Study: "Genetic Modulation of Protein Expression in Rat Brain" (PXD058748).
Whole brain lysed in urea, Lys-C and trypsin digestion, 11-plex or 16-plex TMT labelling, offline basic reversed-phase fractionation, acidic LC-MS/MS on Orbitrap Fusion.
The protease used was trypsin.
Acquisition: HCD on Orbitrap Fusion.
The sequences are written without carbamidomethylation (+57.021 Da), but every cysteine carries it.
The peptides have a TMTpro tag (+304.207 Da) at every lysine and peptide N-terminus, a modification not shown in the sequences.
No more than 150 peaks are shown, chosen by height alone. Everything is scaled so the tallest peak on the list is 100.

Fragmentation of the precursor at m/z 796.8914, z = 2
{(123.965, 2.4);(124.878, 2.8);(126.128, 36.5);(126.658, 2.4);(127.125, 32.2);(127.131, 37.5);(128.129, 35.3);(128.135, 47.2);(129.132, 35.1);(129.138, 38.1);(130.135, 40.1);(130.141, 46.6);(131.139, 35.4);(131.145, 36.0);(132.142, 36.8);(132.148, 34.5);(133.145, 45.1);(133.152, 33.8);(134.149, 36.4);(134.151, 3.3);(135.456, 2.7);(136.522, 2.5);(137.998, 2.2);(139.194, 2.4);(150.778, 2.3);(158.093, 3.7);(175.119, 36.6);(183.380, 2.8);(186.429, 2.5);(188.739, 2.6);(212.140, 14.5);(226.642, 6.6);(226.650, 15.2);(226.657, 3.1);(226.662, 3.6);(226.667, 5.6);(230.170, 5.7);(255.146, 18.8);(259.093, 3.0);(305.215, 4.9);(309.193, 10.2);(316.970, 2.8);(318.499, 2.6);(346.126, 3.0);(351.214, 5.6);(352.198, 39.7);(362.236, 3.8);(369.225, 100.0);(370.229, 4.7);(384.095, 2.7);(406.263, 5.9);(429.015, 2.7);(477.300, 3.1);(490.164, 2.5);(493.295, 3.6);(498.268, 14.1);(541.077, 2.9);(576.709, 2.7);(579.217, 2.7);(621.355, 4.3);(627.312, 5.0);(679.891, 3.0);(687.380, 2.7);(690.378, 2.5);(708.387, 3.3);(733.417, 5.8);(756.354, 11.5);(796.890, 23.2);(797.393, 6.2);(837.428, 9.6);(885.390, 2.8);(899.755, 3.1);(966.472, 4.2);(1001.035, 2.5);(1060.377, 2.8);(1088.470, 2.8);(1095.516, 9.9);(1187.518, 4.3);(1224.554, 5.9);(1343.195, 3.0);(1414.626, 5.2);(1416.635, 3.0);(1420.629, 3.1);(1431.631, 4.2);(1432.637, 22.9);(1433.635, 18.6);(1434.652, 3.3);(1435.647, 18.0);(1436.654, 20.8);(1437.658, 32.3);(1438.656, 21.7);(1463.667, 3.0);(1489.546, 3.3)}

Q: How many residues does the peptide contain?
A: Residue count: 11.

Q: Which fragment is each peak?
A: 175.119 y1 +R; 369.225 y3 +PP; 498.268 y4 +E; 627.312 y5 +E; 756.354 y6 +E; 885.390 y7 +E; 1187.518 y10 +SQS; 406.263 b1 +T; 493.295 b2 +S; 621.355 b3 +Q; 708.387 b4 +S; 837.428 b5 +E; 966.472 b6 +E; 1095.516 b7 +E; 1224.554 b8 +E; 158.093 y1-17; 255.146 y2-17; 351.214 y3-18; 352.198 y3-17; 690.378 b4-18; 796.890 precursor(2+); 259.093 internal EE; 346.126 internal SEE; 305.215 tag ion; 126.128 tag reporter; 127.125 tag reporter; 127.131 tag reporter; 128.129 tag reporter; 128.135 tag reporter; 129.132 tag reporter; 129.138 tag reporter; 130.135 tag reporter; 130.141 tag reporter; 131.139 tag reporter; 131.145 tag reporter; 132.142 tag reporter; 132.148 tag reporter; 133.145 tag reporter; 133.152 tag reporter; 134.149 tag reporter; 134.151 tag reporter; 370.229 y3 M+1; 797.393 precursor(2+) M+1

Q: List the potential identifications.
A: TSQSEEEEPPR 99%

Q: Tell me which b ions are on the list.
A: b1, b2, b3, b4, b5, b6, b7 and b8.